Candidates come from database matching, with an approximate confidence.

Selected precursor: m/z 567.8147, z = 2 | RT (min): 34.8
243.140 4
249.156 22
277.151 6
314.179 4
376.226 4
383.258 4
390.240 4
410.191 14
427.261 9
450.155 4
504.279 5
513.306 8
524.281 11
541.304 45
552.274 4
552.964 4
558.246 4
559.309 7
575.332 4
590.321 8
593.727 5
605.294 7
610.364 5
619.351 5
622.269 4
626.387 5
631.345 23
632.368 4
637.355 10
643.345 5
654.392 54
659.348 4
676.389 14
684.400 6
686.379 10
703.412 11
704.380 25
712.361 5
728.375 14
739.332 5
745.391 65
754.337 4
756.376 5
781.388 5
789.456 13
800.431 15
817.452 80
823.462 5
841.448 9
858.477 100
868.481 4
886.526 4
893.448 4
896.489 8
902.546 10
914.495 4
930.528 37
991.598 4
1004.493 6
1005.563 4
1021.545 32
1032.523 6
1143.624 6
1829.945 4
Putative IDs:
#1 LYINKANIW | 99%
PTMs: none
Precursor error: -7.5 ppm
Bond coverage: 8 of 8
Protein: G2/M phase-specific E3 ubiquitin-protein ligase (G2E3, Q7L622)
Residues: 364-372
Stretches of unproven order: none
Assigned peaks: 631.345 is y5; 745.391 is y6; 858.477 is y7; 1021.545 is y8; 277.151 is b2; 390.240 is b3; 504.279 is b4; 632.368 is b5; 703.412 is b6; 817.452 is b7; 930.528 is b8; 728.375 is y6-NH3; 841.448 is y7-NH3; 1004.493 is y8-NH3; 686.379 is b6-NH3; 800.431 is b7-NH3; 249.156 is a2; 789.456 is a7; 902.546 is a8; 559.309 is precursor-NH3++; 243.140 is NK internal; 314.179 is NKA internal; 427.261 is INKA internal

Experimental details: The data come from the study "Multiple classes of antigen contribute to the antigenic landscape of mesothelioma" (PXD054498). The sample material stems from Homo sapiens. The analysis was done without digesting the sample with a protease. Measured on Bruker Daltonics timsTOF series.